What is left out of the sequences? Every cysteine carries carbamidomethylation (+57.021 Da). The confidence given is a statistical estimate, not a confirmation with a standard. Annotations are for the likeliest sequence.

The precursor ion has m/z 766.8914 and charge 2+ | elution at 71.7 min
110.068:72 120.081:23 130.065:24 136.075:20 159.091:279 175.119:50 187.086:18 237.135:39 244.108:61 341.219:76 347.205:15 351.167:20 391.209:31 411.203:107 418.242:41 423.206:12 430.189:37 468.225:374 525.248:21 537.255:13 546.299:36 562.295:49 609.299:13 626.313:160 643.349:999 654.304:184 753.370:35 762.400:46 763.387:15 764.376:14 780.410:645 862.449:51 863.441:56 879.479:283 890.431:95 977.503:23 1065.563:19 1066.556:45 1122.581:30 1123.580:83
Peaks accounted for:
- y1, 175.119
- y3, 347.205
- y4, 418.242
- y5, 546.299
- y6, 643.349
- y7, 780.410
- y8, 879.479
- y9, 1065.563
- y10, 1122.581
- b3, 411.203
- b4, 468.225
- b5, 654.304
- b6, 753.370
- b7, 890.431
- y7-H2O, 762.400
- y7-NH3, 763.387
- y8-NH3, 862.449
- a5, 626.313
- internal-VH, 237.135
- internal-WG, 244.108
- internal-WGW, 430.189
- Imm-W, 159.091
First choice: (pyro)-QLWGWVHPQATAR
Confidence: 99%
Runners-up: nothing close
Elemental formula: C72H101N21O17
Calculated monoisotopic mass: 1531.7684 Da
Precursor error: -0.1 ppm
Share of listed intensity explained: 85%
Backbone bonds with an ion: 9 of 12
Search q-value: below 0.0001
Order taken from the database: Q1-W3, T11-A12

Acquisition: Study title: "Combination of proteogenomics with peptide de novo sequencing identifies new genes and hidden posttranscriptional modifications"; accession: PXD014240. This one is from Sordaria macrospora. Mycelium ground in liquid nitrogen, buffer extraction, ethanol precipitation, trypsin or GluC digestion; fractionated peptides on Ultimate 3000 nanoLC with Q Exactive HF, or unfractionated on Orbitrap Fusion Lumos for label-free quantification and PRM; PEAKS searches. Conditions of this sample: strain: R19027 (wild type); genotype: wild type; genome: PRJNA391581; material: mycelium; time: 7 days; medium: BMM liquid medium; method: trypsin digestion, pH 8. The sample was digested using trypsin.